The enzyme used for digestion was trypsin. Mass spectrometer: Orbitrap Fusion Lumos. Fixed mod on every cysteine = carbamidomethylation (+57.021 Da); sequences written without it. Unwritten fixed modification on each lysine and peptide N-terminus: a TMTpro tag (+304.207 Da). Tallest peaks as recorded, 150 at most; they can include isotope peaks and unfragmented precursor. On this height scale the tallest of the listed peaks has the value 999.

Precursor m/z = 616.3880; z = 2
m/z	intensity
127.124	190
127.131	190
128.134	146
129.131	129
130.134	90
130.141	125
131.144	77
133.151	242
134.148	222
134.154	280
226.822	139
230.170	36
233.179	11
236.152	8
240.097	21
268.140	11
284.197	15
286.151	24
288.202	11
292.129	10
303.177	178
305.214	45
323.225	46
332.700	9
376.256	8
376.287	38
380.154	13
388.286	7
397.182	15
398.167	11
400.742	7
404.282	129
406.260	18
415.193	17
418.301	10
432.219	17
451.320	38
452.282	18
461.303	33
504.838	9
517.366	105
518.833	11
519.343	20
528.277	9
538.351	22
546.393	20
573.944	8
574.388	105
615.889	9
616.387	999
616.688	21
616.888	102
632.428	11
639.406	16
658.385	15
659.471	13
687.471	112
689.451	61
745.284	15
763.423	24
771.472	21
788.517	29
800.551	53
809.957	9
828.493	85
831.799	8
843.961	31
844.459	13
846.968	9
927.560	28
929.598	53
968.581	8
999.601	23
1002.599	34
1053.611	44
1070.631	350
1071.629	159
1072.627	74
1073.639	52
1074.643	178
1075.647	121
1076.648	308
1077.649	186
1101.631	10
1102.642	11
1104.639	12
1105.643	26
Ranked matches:
1) VGILLEQR, probability 0.99
Mods: only the fixed ones; Calculated mass: 1230.7621 Da; Explained intensity: 60%; Backbone bonds with an ion: 6 of 7; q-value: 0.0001; Neutral mass: 1230.761 Da
Interpreted peaks: 303.177 y2, 432.219 y3, 658.385 y5, 771.472 y6, 828.493 y7, 404.282 b1, 461.303 b2, 574.388 b3, 687.471 b4, 800.551 b5, 929.598 b6, 286.151 y2-NH3, 415.193 y3-NH3, 528.277 y4-NH3, 376.287 a1, 546.393 a3, 616.387 precursor 2+, 284.197 int. GIL, 305.214 whole tag, 127.124 tag reporter, 127.131 tag reporter, 128.134 tag reporter, 129.131 tag reporter, 130.134 tag reporter, 130.141 tag reporter, 131.144 tag reporter, 133.151 tag reporter, 134.148 tag reporter, 134.154 tag reporter, 616.888 precursor 2+ isotope